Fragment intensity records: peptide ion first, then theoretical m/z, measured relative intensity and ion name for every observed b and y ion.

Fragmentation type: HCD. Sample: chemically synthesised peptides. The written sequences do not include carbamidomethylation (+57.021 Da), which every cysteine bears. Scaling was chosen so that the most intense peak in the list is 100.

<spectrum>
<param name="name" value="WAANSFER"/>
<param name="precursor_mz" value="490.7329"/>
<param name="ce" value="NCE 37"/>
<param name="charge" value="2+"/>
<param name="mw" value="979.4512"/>
<mz>794.379 723.342 652.305 538.262 451.230 329.161 304.162 258.124 175.119</mz>
<intensity>100 99 36 20 10 5 8 22 46</intensity>
<ion>"y7" "y6" "y5" "y4" "y3" "b3" "y2" "b2" "y1"</ion>
</spectrum>

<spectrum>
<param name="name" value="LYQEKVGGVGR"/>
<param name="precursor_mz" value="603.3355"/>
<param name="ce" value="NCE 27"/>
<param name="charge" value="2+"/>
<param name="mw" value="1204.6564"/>
<mz>1092.580 1031.552 974.531 929.516 875.462 818.441 801.458 761.419 672.415 662.351 546.793 544.320 534.256 465.262 445.252 405.213 401.233 388.230 336.711 331.209 277.155 232.140 175.119</mz>
<intensity>3 2 4 56 2 6 69 30 61 9 100 81 22 79 87 34 1 12 4 3 28 12 8</intensity>
<ion>"y10" "b10" "b9" "y9" "b8" "b7" "y8" "b6" "y7" "b5" "y10(2+)" "y6" "b4" "y9(2+)" "y5" "b3" "y8(2+)" "y4" "y7(2+)" "y3" "b2" "y2" "y1"</ion>
</spectrum>

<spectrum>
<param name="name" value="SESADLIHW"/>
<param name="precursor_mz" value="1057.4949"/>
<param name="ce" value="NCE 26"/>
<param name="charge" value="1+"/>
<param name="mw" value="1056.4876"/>
<mz>853.405 841.420 754.388 716.346 683.351 603.262 568.324 490.178 455.240 342.156 205.097</mz>
<intensity>56 7 2 13 5 17 9 7 16 100 1</intensity>
<ion>"b8" "y7" "y6" "b7" "y5" "b6" "y4" "b5" "y3" "y2" "y1"</ion>
</spectrum>

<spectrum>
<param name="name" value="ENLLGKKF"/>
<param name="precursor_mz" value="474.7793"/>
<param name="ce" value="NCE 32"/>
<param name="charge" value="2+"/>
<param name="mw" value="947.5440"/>
<mz>819.509 783.472 705.466 592.382 479.298 470.261 422.276 410.258 392.240 357.177 353.237 296.694 294.181 244.093 166.086</mz>
<intensity>5 17 40 79 96 4 14 10 11 32 11 4 88 100 58</intensity>
<ion>"y7" "b7" "y6" "y5" "y4" "b4" "y3" "y7(2+)" "b7(2+)" "b3" "y6(2+)" "y5(2+)" "y2" "b2" "y1"</ion>
</spectrum>

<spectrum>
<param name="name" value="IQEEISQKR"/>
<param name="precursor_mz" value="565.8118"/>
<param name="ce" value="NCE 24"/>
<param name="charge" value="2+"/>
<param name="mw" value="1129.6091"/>
<mz>1017.532 956.505 889.474 828.410 760.431 631.389 613.319 518.305 509.270 445.241 431.272 371.193 303.214 242.150 175.119</mz>
<intensity>3 2 100 2 22 19 6 24 52 14 4 14 4 61 8</intensity>
<ion>"y8" "b8" "y7" "b7" "y6" "y5" "b5" "y4" "y8(2+)" "y7(2+)" "y3" "b3" "y2" "b2" "y1"</ion>
</spectrum>

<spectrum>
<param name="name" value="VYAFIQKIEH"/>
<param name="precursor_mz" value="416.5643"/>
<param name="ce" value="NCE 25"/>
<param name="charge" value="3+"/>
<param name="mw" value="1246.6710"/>
<mz>985.547 914.509 767.441 654.357 574.809 526.298 493.277 457.758 398.203 384.224 334.176 327.682 285.119 263.139 156.077</mz>
<intensity>3 12 23 22 91 14 100 44 8 17 2 1 6 13 27</intensity>
<ion>"y8" "y7" "y6" "y5" "y9(2+)" "y4" "y8(2+)" "y7(2+)" "y3" "y6(2+)" "b3" "y5(2+)" "y2" "b2" "y1"</ion>
</spectrum>

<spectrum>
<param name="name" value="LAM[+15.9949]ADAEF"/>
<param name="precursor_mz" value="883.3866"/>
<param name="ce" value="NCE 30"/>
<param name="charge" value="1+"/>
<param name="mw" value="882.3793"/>
<mz>718.308 699.265 589.265 518.228 403.201 332.164 295.129 185.128</mz>
<intensity>20 3 31 74 35 100 6 25</intensity>
<ion>"b7" "y6" "b6" "b5" "b4" "b3" "y2" "b2"</ion>
</spectrum>

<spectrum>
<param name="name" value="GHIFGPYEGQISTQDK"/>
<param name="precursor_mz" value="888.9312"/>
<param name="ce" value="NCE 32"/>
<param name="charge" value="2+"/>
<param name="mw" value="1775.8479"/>
<mz>1582.775 1469.691 1322.622 1265.601 1199.584 1168.548 1086.500 1005.485 958.442 901.420 876.442 860.420 819.421 772.378 691.362 633.304 578.278 512.262 491.246 455.240 390.198 308.172 262.140 195.088 147.113</mz>
<intensity>6 22 22 15 2 2 5 6 1 2 12 2 2 2 48 2 18 8 6 7 2 57 5 100 10</intensity>
<ion>"y14" "y13" "y12" "y11" "b11" "y10" "b10" "y9" "b9" "b8" "y8" "y15(2+)" "y7" "b7" "y6" "y11(2+)" "y5" "b5" "y4" "b4" "y3" "b3" "y2" "b2" "y1"</ion>
</spectrum>

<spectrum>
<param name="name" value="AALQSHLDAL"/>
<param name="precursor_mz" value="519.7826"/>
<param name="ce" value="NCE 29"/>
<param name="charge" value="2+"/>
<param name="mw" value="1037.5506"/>
<mz>967.521 907.463 896.484 836.426 783.400 721.399 655.341 608.315 568.309 484.264 454.235 448.745 418.717 384.224 256.166 203.139 143.081 132.102</mz>
<intensity>20 64 82 81 79 13 67 13 23 3 12 54 26 7 42 47 81 100</intensity>
<ion>"y9" "b9" "y8" "b8" "y7" "b7" "y6" "b6" "y5" "y9(2+)" "b9(2+)" "y8(2+)" "b8(2+)" "b4" "b3" "y2" "b2" "y1"</ion>
</spectrum>

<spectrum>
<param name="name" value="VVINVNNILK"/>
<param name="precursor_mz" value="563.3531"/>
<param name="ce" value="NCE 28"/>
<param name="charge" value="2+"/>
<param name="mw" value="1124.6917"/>
<mz>1026.631 927.562 866.509 814.478 700.435 601.367 525.340 513.819 487.324 464.285 426.271 373.281 312.228 260.197 199.144 147.113</mz>
<intensity>8 100 1 58 20 16 2 3 2 15 3 1 5 5 50 5</intensity>
<ion>"y9" "y8" "b8" "y7" "y6" "y5" "b5" "y9(2+)" "y4" "y8(2+)" "b4" "y3" "b3" "y2" "b2" "y1"</ion>
</spectrum>

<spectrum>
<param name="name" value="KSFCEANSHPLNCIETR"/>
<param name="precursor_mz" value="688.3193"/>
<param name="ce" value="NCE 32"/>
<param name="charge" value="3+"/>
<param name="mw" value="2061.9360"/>
<mz>1340.638 1226.595 1139.563 1061.447 1002.504 967.928 924.388 905.451 894.396 850.878 837.356 792.367 773.332 770.862 723.313 706.341 693.317 678.324 670.822 652.276 636.296 613.801 570.285 531.227 518.293 501.755 405.209 363.203 276.167 216.134 175.119</mz>
<intensity>3 3 5 22 100 37 40 14 6 17 5 32 3 9 2 9 3 11 3 3 5 3 5 15 5 46 5 2 28 6 6</intensity>
<ion>"y11" "y10" "y9" "b9" "y8" "y16(2+)" "b8" "y7" "b15(2+)" "y14(2+)" "b7" "y6" "b13(2+)" "y13(2+)" "b6" "y12(2+)" "b12(2+)" "y5" "y11(2+)" "b5" "b11(2+)" "y10(2+)" "y9(2+)" "b9(2+)" "y4" "y8(2+)" "y3" "b3" "y2" "b2" "y1"</ion>
</spectrum>

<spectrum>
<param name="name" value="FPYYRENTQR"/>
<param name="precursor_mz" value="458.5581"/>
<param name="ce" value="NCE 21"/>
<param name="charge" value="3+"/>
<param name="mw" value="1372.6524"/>
<mz>613.799 565.273 483.741 402.210 245.128</mz>
<intensity>100 88 16 2 9</intensity>
<ion>"y9(2+)" "y8(2+)" "y7(2+)" "y6(2+)" "b2"</ion>
</spectrum>

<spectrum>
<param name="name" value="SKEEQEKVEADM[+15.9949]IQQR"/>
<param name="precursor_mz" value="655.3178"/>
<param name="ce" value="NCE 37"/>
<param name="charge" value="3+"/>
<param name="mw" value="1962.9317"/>
<mz>1362.668 1273.591 1233.626 1105.531 1087.527 1006.462 958.484 877.420 874.910 859.416 810.388 806.383 745.867 731.321 710.817 691.356 681.838 637.299 617.316 602.278 579.786 544.320 479.746 474.219 431.236 430.211 403.695 346.181 345.177 303.178 216.134 175.119 173.092</mz>
<intensity>6 4 10 41 4 75 7 54 17 28 6 39 4 26 3 41 6 9 16 12 4 70 9 17 90 3 3 12 46 46 100 43 4</intensity>
<ion>"y11" "b11" "y10" "y9" "b9" "y8" "b8" "y7" "y14(2+)" "b7" "y13(2+)" "y6" "y12(2+)" "b6" "b12(2+)" "y5" "y11(2+)" "b11(2+)" "y10(2+)" "b5" "b10(2+)" "y4" "b8(2+)" "b4" "y3" "b7(2+)" "y6(2+)" "y5(2+)" "b3" "y2" "b2" "y1" "b3(2+)"</ion>
</spectrum>